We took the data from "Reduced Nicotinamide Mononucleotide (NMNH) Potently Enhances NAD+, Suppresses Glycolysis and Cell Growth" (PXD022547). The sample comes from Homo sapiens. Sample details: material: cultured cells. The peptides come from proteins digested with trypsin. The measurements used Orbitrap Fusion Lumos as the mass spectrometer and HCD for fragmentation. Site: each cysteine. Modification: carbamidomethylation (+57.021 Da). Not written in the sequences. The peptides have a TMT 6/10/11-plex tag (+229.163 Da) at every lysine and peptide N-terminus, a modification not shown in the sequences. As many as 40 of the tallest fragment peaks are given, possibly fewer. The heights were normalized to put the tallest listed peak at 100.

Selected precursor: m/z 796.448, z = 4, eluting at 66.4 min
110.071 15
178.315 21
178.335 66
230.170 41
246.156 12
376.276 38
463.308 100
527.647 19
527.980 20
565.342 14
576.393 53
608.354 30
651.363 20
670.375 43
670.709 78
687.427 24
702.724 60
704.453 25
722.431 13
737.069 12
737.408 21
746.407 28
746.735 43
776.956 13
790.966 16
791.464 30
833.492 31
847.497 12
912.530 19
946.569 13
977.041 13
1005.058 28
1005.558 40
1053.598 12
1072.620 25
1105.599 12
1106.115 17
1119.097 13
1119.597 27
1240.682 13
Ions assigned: 110.071 is Imm-H; 230.170 is whole tag; 376.276 is y(1); 463.308 is y(2); 527.647 is b(9) 3+; 527.980 is b(9) 3+ isotope; 565.342 is b(10) 3+; 576.393 is y(3); 608.354 is b(11) 3+; 651.363 is b(12) 3+; 670.375 is b(13) 3+; 670.709 is b(13) 3+ isotope; 687.427 is y(4)-NH3; 702.724 is b(14) 3+; 704.453 is y(4); 722.431 is b(8) 2+; 746.407 is b(15) 3+; 746.735 is b(15) 3+ isotope; 790.966 is b(9) 2+; 791.464 is b(9) 2+ isotope; 833.492 is y(5); 847.497 is b(10) 2+; 946.569 is y(6); 1005.058 is b(13) 2+; 1005.558 is b(13) 2+ isotope; 1053.598 is b(14) 2+; 1119.097 is b(15) 2+; 1119.597 is b(15) 2+ isotope
Suggested sequence: TRLEEKVEHLEEGPMIEQLSK (prob. 0.99)
Mods: only the fixed ones; Cleavages seen: 13 of 20; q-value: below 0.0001; Taxon: Homo sapiens; Observed mass: 3181.763 Da; Residues the ladder does not order: T1-E8